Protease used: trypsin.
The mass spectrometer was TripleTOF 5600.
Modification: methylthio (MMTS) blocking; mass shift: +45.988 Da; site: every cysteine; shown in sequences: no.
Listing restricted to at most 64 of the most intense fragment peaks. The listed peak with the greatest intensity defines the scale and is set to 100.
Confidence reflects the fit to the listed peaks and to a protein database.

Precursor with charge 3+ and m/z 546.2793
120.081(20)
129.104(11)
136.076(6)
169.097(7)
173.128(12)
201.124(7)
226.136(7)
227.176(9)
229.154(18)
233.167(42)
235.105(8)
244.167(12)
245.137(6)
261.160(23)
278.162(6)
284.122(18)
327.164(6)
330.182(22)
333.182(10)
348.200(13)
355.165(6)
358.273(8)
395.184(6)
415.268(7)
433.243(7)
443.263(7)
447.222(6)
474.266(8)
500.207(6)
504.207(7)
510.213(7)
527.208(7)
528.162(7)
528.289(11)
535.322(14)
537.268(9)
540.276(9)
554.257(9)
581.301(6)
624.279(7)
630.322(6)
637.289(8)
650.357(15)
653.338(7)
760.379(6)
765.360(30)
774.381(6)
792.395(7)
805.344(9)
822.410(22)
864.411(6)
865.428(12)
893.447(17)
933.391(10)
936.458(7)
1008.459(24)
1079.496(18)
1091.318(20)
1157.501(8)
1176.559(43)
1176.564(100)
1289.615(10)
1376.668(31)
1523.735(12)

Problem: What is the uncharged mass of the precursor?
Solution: Result 1635.816 Da; calc: (m/z − 1.00728) × 3.

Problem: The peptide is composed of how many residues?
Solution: A total of 15 residues.

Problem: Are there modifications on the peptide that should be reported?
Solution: No, none.

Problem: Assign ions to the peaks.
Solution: 244.167 y_2, 535.322 y_4, 650.357 y_5, 822.410 y_7, 893.447 y_8, 447.222 y_8^2, 1008.459 y_9, 1079.496 y_10, 1176.559 y_11, 1289.615 y_12, 1376.668 y_13, 1523.735 y_14, 261.160 b_2, 129.104 y_1-H2O, 330.182 b_3-H2O, 443.263 b_4-H2O, 233.167 a_2, 540.276 parent-H2O^3, 169.097 int PA, 173.128 int SI-CO, 201.124 int SI, 284.122 int PAD, 527.208 int PADAGD, 120.081 F immonium, 136.076 Y immonium

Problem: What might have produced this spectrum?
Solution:
  LFSIPADAGDDYKPK (confidence 99%)